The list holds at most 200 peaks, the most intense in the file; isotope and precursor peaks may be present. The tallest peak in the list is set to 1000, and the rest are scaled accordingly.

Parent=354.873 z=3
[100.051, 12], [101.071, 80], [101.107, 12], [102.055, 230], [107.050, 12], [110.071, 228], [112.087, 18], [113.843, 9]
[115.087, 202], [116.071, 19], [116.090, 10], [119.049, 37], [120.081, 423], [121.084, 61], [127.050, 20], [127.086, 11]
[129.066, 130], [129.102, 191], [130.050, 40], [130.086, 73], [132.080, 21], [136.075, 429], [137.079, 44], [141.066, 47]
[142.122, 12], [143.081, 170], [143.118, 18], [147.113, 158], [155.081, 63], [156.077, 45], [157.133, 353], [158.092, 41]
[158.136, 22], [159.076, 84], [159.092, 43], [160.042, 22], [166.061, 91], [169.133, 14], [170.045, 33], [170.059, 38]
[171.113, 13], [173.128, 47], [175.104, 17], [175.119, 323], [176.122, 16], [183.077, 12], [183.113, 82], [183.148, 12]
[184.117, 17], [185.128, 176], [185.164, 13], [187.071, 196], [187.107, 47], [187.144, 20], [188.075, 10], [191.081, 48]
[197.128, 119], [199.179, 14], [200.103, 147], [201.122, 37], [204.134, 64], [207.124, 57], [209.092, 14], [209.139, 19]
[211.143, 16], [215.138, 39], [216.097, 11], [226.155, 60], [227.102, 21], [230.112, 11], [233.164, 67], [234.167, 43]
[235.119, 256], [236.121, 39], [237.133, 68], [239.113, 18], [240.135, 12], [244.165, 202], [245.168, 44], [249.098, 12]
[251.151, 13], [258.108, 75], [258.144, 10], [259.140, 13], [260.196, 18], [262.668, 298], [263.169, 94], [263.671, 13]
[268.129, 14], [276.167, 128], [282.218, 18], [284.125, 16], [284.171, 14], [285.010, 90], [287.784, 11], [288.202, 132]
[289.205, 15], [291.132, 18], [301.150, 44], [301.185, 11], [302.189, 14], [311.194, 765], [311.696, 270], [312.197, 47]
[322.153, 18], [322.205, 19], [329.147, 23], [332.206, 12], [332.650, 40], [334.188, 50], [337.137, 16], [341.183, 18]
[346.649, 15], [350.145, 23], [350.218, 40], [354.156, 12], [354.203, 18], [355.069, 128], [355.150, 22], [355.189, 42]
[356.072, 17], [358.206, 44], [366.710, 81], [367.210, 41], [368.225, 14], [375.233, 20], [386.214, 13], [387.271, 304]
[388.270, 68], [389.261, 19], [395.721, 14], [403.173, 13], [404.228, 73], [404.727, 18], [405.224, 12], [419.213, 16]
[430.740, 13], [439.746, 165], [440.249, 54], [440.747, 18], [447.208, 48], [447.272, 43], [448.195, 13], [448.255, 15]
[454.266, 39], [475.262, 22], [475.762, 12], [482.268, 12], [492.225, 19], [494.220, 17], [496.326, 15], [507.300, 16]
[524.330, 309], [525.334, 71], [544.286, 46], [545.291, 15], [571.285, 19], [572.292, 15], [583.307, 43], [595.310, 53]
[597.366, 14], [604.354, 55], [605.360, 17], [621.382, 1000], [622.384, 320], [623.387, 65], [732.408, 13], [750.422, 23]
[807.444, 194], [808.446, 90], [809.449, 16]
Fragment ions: 175.119: y1 +R | 288.202: y2 +I | 387.271: y3 +V | 524.330: y4 +H | 262.668: y4(2+) | 621.382: y5 +P | 311.194: y5(2+) | 750.422: y6 +E | 807.444: y7 +G | 404.228: y7(2+) | 439.746: y8(2+) +A | 475.262: y9(2+) +A | 185.128: b2 +LA | 158.092: y1-17 | 507.300: y4-17 | 604.354: y5-17 | 732.408: y6-18 | 366.710: y6-18(2+) | 430.740: y8-18(2+) | 157.133: a2 | 101.071: AG-28 internal | 115.087: AA-28 internal | 129.066: AG internal | 143.081: AA internal | 159.076: GE-28 internal | 187.071: GE internal | 200.103: AAG internal | 207.124: PH-28 internal | 209.092: EP-18 internal | 209.139: HV-28 internal | 227.102: EP internal | 235.119: PH internal | 237.133: HV internal | 258.108: AGE internal | 284.125: GEP internal | 329.147: AAGE internal | 334.188: PHV internal | 350.218: HVI internal | 447.272: PHVI internal | 102.055: imm. E | 110.071: imm. H | 112.087: imm. R-17 | 116.090: AA-28 internal+i | 158.136: a2+i | 176.122: y1+i | 188.075: GE internal+i | 236.121: PH internal+i | 263.169: y4(2+)+i | 263.671: y4(2+)+2i | 289.205: y2+i | 311.696: y5(2+)+i | 312.197: y5(2+)+2i | 367.210: y6-18(2+)+i | 404.727: y7(2+)+i | 440.249: y8(2+)+i | 440.747: y8(2+)+2i | 475.762: y9(2+)+i | 525.334: y4+i | 605.360: y5-17+i | 622.384: y5+i | 623.387: y5+2i | 808.446: y7+i | 809.449: y7+2i
Peptide: LAAGEPHVIR, confident
Modified residues: none | Chemical formula: C47H79N15O13 | Monoisotopic mass: 1061.5982 Da | Neutral mass: 1061.597 Da | Residues the ladder does not order: none

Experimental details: Peptides were produced with trypsin as the protease. Instrument: Q Exactive.